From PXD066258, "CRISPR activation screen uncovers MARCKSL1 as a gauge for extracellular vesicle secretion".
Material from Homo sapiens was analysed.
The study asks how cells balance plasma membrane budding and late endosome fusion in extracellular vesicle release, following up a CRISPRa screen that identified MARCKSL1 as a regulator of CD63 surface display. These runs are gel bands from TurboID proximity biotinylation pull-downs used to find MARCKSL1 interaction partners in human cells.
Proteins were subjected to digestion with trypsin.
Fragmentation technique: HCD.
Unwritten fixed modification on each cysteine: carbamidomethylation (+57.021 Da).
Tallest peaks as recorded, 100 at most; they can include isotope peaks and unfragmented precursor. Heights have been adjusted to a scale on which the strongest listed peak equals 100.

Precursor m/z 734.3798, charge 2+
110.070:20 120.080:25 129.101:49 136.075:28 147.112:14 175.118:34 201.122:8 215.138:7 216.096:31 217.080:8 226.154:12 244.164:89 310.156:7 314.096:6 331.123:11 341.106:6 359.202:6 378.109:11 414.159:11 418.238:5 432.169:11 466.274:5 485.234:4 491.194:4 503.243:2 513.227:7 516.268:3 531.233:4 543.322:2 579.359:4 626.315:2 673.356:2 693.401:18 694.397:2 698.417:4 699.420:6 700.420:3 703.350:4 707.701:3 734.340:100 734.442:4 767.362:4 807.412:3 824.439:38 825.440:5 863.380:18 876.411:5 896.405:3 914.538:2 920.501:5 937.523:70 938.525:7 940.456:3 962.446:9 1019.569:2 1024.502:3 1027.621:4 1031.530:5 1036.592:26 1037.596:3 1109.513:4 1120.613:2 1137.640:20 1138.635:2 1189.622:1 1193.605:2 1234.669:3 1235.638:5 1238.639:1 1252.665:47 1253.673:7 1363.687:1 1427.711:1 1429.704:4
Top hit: SQDTVLMNLYKR
Confidence in the match: 0.99
Modified residues: none
Molecular formula: C63H106N18O20S
Intensity explained: 48%
Backbone bonds with an ion: 9 of 11
Precursor neutral mass: 1466.745 Da
Stretches of unproven order: S1-Q2, Y10-K11
Annotation:
mz,ion
136.075,imm. Y
175.118,y1
201.122,internal TV
216.096,b2
217.080,internal DT
314.096,b3-NH3
331.123,b3
414.159,b4-H2O
432.169,b4
466.274,y3
503.243,a5
513.227,b5-H2O
531.233,b5
579.359,y4
626.315,b6-H2O
693.401,y5
807.412,y6-NH3
824.439,y6
825.440,y6 13C
920.501,y7-NH3
937.523,y7
938.525,y7 13C
1019.569,y8-NH3
1036.592,y8
1037.596,y8 13C
1120.613,y9-NH3
1137.640,y9
1138.635,y9 13C
1235.638,y10-NH3
1252.665,y10
1253.673,y10 13C
1363.687,y11-NH3